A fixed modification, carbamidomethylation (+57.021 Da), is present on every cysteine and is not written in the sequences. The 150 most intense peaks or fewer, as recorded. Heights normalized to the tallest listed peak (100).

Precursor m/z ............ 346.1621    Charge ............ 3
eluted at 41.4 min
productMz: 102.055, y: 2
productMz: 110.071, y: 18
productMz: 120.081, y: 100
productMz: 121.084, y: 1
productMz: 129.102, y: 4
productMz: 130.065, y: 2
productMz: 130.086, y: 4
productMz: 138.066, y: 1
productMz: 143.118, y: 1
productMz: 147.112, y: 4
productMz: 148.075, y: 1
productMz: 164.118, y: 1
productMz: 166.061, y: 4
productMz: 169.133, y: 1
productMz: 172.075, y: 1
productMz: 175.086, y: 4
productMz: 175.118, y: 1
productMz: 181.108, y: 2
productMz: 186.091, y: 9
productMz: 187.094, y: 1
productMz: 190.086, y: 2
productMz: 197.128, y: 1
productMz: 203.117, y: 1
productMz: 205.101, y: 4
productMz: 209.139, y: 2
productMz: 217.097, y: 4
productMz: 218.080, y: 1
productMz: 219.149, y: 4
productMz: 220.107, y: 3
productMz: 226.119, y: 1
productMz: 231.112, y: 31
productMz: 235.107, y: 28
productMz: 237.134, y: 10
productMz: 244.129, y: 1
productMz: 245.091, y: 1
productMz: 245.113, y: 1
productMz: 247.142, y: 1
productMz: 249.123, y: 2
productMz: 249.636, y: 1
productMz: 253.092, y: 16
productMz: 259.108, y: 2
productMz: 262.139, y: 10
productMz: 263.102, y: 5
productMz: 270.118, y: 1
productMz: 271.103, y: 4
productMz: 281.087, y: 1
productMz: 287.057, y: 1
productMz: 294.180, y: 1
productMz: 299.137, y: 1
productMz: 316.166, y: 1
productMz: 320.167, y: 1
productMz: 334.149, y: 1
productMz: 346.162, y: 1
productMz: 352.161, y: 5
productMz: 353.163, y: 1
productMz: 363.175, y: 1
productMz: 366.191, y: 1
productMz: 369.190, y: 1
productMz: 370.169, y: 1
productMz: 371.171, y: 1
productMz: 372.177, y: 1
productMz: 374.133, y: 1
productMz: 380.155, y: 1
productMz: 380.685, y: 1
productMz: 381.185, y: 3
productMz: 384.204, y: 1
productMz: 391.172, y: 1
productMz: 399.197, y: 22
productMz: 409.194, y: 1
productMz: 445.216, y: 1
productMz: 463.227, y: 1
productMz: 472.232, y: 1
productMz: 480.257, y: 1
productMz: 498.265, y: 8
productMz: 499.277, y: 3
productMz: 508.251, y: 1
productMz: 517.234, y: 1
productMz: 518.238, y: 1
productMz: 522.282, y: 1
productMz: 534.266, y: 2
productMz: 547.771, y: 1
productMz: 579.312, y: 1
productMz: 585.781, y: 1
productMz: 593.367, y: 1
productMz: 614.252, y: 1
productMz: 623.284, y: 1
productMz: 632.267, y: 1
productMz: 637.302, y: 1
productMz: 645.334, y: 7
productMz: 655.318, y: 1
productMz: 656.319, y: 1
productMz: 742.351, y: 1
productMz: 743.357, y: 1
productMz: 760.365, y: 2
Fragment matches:
y1	147.112
y2	262.139
y3	399.197
y4	498.265
y4 2+	249.636
y5	645.334
y6	760.365
y6 2+	380.685
y1-H2O	129.102
y1-NH3	130.086
y2-H2O	244.129
y2-NH3	245.113
y3-H2O	381.185
y4-H2O	480.257
y6-H2O	742.351
y7-H2O 2+	445.216
b2-H2O	259.108
b3-H2O	374.133
a1	102.055
a2	249.123
precursor 3+	346.162
internal-VH-CO	209.139
internal-FV-CO	219.149
internal-FD-CO	235.107
internal-VH	237.134
internal-FV	247.142
internal-HD	253.092
internal-FD	263.102
internal-VHD	352.161
internal-FVH	384.204
immonium H	110.071
immonium F	120.081
immonium F M+1	121.084
internal-VHD M+1	353.163
y6-H2O M+1	743.357
ID: EFDFVHDK (confidence 99%)
Monoisotopic mass: 1035.4662 Da | Error: -1.6 ppm | Matched intensity: 74% | Bonds covered: 6 of 7 | From protein: 2',3'-cyclic-nucleotide 2'-phosphodiesterase/3'-nucleotidase (HMPREF9195_00555, A0AA87TFS9) | Order not shown by the fragments: E1-F2

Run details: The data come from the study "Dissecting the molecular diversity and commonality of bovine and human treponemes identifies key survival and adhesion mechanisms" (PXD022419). The protease here was trypsin. Recorded on Q Exactive.